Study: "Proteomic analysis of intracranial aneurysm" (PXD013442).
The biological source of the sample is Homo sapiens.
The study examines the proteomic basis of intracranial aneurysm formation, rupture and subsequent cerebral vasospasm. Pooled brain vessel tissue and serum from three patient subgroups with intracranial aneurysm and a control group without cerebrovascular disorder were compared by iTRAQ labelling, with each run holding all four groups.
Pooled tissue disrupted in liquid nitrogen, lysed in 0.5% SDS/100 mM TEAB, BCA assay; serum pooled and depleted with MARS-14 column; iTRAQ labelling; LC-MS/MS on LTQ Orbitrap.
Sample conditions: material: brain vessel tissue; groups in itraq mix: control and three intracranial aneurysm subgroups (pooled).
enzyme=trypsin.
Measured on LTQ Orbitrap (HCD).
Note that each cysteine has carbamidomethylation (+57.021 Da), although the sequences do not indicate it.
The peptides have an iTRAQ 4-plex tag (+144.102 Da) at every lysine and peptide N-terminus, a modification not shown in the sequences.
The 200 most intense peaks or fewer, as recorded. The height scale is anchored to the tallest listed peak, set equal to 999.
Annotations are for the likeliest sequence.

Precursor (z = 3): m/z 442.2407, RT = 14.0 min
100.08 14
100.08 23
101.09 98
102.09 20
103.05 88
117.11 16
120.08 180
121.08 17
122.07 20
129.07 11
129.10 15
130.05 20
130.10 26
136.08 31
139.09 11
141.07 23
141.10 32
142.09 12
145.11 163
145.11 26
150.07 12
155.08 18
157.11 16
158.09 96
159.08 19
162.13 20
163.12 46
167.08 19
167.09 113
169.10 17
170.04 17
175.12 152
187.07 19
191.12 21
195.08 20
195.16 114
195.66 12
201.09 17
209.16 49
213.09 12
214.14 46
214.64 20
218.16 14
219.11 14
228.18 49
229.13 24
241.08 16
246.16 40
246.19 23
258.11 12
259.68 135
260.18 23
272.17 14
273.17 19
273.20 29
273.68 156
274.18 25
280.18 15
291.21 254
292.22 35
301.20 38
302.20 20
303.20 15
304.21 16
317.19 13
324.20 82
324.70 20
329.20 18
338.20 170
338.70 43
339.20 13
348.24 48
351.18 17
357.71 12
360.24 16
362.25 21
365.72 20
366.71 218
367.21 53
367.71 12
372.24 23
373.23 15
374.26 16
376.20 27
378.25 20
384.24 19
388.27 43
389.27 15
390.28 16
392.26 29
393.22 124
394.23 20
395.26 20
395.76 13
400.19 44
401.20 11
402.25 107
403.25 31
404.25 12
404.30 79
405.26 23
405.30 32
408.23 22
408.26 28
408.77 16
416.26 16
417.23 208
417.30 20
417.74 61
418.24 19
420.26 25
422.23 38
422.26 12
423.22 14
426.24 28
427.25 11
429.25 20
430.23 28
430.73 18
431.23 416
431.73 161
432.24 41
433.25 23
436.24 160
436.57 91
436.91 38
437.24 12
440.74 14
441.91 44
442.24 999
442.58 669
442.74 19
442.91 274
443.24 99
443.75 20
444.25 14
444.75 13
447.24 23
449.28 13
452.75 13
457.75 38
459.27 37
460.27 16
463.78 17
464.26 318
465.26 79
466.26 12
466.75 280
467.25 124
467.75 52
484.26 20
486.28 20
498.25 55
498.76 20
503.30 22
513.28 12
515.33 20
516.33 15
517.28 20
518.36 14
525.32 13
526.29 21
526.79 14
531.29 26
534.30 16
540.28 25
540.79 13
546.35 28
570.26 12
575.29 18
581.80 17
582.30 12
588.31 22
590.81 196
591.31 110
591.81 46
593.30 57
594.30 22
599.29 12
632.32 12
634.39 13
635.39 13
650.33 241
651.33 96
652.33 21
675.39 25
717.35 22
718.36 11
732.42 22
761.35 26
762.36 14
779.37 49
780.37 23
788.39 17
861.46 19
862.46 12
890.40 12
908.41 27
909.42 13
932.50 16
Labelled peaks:
y1	175.12
y2	246.16
y3	393.22
y4	464.26
y5	593.30
y6	650.33
y7	779.37
y8	908.41
b1	417.30
b1^2	209.16
b2	546.35
b2^2	273.68
b3	675.39
b3^2	338.20
b4	732.42
b4^2	366.71
b5	861.46
b5^2	431.23
b6	932.50
b6^2	466.75
b7^2	540.28
y1-18	157.11
y1-17	158.09
y2-17	229.13
y3-17	376.20
y4-17	447.24
y5-18	575.29
y6-18	632.32
y7-18	761.35
y8-18	890.40
b3-18^2	329.20
b4-18^2	357.71
b5-18^2	422.23
b6-18^2	457.75
a2	518.36
prec-18^3	436.24
prec^3	442.24
internal EG-28	159.08
internal EG	187.07
internal AF-28	191.12
internal EA	201.09
internal AF	219.11
internal GEA	258.11
immonium F	120.08
cleaved tag	145.11
reporter	117.11
immonium F isotope	121.08
b2^2 isotope	274.18
b3^2 isotope	338.70
b3^2 2nd isotope	339.20
b4^2 isotope	367.21
b4^2 2nd isotope	367.71
y3 isotope	394.23
b5^2 isotope	431.73
b5^2 2nd isotope	432.24
prec-18^3 isotope	436.57
prec-18^3 2nd isotope	436.91
prec-18^3 3rd isotope	437.24
prec^3 isotope	442.58
prec^3 2nd isotope	442.91
prec^3 3rd isotope	443.24
y4 isotope	465.26
b6^2 isotope	467.25
b6^2 2nd isotope	467.75
b7^2 isotope	540.79
y5 isotope	594.30
y6 isotope	651.33
y6 2nd isotope	652.33
y7-18 isotope	762.36
y7 isotope	780.37
b5 isotope	862.46
y8 isotope	909.42
Ranked matches:
#1 KEEGEAFAR | 0.99
Mods: only the fixed ones | Chemical formula: C52[13C]6H93N15[15N]2O18 | Mass error: -1.8 ppm | Bonds covered: 8 of 8 | Source protein: Ras-related protein Rab-2A (RAB2A, P61019) | Protein's organism: Homo sapiens | Order taken from the database: none